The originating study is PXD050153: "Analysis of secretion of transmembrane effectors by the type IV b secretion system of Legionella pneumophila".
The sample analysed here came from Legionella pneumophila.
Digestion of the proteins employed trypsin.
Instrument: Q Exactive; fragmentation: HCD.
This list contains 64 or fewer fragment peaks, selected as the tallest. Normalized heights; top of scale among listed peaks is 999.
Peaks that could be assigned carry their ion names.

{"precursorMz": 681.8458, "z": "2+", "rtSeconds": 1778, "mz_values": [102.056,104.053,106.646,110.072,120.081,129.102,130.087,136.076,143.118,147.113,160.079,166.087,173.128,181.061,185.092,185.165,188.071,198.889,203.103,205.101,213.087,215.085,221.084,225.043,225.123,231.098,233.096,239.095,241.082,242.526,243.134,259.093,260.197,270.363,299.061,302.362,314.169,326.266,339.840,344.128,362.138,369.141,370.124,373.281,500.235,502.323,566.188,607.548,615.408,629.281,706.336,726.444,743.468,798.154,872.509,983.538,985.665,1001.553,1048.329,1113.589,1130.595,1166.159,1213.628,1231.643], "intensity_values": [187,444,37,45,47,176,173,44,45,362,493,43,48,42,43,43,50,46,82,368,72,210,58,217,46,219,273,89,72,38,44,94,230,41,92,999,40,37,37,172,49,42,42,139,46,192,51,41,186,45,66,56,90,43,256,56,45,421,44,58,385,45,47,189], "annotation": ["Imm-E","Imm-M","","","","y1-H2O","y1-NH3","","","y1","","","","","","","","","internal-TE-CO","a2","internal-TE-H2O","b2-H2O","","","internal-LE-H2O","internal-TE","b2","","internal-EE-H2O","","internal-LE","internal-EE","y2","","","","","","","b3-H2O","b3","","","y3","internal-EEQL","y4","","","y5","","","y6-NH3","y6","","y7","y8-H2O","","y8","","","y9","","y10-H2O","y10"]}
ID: MTEEEQLEIIK, secure
Molecular formula: C58H99N13O22S; Precursor mass error: +1.6 ppm; Explained intensity: 63%